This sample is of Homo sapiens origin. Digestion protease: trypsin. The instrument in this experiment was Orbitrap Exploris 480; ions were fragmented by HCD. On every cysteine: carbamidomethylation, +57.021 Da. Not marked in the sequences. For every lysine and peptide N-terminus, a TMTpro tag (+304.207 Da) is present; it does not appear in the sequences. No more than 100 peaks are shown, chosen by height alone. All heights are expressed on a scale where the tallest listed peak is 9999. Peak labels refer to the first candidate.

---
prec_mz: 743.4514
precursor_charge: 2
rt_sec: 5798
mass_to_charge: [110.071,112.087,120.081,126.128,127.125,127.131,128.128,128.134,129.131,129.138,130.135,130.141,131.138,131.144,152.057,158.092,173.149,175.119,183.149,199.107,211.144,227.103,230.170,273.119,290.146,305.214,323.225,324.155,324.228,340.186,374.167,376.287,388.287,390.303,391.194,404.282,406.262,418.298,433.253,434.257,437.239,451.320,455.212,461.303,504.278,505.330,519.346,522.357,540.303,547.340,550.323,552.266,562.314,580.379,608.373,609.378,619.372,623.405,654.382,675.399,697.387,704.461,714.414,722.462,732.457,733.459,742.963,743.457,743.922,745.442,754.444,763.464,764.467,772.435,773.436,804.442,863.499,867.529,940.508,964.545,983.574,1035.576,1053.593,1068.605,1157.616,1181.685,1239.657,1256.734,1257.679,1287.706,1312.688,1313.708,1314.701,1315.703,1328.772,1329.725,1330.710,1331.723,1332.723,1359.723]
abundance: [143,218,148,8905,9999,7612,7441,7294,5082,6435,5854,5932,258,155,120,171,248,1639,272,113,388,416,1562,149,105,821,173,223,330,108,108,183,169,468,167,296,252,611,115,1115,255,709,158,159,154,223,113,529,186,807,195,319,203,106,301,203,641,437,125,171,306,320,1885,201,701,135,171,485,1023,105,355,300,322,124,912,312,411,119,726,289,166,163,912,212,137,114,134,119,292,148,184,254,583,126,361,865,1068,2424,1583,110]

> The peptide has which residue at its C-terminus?
Lysine (K)

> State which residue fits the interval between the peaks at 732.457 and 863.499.
Delta = 131.042; match: methionine (M) (residue mass 131.040).

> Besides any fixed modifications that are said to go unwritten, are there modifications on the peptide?
No, nothing to report.

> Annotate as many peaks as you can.
126.128 (reporter), 127.125 (reporter), 127.131 (reporter), 128.128 (reporter), 128.134 (reporter), 129.131 (reporter), 129.138 (reporter), 130.135 (reporter), 130.141 (reporter), 131.138 (reporter), 131.144 (reporter), 305.214 (tag ion), 390.303 (a1+), 418.298 (b1+), 451.320 (y1+), 505.330 (b2+), 522.357 (y2+), 619.372 (b3+), 623.405 (y3+), 704.461 (a4+), 732.457 (b4+), 733.459 (b4+ isotope), 754.444 (y4+), 863.499 (b5+), 867.529 (y5+), 964.545 (b6+), 1035.576 (b7+), 1068.605 (y7+)

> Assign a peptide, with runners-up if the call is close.
LSNLMTAK (confidence 0.99)

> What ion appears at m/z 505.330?
m/z 505.330 is due to b2+, that is, the first 2 residues (LS), charge 1+.

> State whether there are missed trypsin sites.
Zero missed sites.

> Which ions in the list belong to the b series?
b1, b2, b3, b4, b5, b6 and b7.

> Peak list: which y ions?
y1, y2, y3, y4, y5 and y7.